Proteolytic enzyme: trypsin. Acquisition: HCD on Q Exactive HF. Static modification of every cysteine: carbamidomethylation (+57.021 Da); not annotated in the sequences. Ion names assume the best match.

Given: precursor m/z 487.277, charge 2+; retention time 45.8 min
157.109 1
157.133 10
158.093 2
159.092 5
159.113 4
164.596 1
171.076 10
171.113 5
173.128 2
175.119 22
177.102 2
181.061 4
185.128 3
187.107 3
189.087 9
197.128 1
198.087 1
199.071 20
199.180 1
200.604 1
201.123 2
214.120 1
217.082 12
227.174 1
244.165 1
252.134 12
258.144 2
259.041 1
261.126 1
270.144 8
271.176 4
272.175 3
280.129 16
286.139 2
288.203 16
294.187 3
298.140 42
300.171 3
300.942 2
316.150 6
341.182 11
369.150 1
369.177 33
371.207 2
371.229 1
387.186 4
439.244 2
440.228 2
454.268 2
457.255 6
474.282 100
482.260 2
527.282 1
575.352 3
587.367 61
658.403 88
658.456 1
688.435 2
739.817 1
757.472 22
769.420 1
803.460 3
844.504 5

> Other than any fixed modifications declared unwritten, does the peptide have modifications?
No, nothing to report.

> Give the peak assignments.
157.11 y1-H2O | 157.13 int(AI-CO) | 158.09 y1-NH3 | 159.09 imm W | 159.11 int(SV-CO) | 171.11 int(VA) | 175.12 y1 | 185.13 int(AI) | 187.11 int(SV) | 189.09 a2 | 199.07 b2-H2O | 217.08 b2 | 258.14 int(SVA) | 271.18 y2-NH3 | 272.18 int(IW-CO) | 288.20 y2 | 294.19 y4^2 | 298.14 b3-H2O | 300.17 int(IW) | 316.15 b3 | 369.18 b4-H2O | 371.21 int(AIW) | 371.23 int(SVAI) | 387.19 b4 | 457.26 y3-NH3 | 474.28 y3 | 482.26 b5-H2O | 587.37 y4 | 658.40 y5 | 757.47 y6 | 844.50 y7

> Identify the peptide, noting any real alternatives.
ESVAIWLR [near certain, 99%]

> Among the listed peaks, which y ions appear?
y1, y2, y3, y4, y5, y6 and y7.